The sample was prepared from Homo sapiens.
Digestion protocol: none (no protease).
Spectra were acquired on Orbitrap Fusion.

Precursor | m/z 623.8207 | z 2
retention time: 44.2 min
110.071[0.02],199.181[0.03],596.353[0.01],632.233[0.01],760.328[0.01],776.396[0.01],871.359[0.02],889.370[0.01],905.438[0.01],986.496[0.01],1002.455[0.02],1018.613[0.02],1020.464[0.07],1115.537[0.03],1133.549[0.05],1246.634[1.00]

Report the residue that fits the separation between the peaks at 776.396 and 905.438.
The observed gap, 129.042, agrees with the residue mass of glutamate (E), 129.043.

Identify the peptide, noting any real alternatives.
ILDESHYKEL 0.99

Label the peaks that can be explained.
y6 = 776.396, y7 = 905.438, y8 = 1020.464, y9 = 1133.549, b8 = 986.496, b9 = 1115.537, y8-H2O = 1002.455, a2 = 199.181, precursor = 1246.634, Imm-H = 110.071

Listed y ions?
y6, y7, y8 and y9.

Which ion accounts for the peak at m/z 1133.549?
At m/z 1133.549 the ion is y9, which denotes the last 9 residues (LDESHYKEL), charge 1+.

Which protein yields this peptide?
General transcription factor IIH subunit 2-like protein (GTF2H2C, Q6P1K8), residues 222 to 231; number of other genes with the same peptide: 1.